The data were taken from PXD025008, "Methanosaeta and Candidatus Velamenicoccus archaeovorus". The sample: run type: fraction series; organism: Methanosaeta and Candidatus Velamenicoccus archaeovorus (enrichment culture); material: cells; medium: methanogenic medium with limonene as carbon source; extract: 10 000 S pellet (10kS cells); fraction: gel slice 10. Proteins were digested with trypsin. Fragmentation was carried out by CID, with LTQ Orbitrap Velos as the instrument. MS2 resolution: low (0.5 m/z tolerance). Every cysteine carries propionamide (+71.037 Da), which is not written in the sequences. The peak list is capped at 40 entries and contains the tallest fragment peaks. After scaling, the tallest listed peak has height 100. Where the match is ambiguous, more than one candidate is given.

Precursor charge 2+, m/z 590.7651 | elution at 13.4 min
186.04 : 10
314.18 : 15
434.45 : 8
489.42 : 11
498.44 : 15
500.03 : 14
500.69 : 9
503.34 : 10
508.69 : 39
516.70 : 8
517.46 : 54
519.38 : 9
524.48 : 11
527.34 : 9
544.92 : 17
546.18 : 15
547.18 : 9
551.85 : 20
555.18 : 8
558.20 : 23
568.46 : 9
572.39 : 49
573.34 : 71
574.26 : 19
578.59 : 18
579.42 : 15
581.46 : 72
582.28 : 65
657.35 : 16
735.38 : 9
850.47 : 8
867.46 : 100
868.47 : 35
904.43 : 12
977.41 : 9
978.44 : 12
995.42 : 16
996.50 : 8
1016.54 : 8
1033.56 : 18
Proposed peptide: GQQPLHENEE
Est. probability: 0.99
Share of listed intensity explained: 49%; Neutral mass: 1179.516 Da
Labelled peaks: 657.35 y5+ | 867.46 y7+ | 434.45 y7++ | 995.42 y8+ | 498.44 y8++ | 186.04 b2+ | 314.18 b3+ | 524.48 b5+ | 904.43 b8+ | 1033.56 b9+ | 517.46 b9++ | 850.47 y7-NH3+ | 978.44 y8-NH3+ | 489.42 y8-H2O++ | 1016.54 b9-NH3+ | 581.46 precursor-H2O++ | 868.47 y7+ 13C | 996.50 y8+ 13C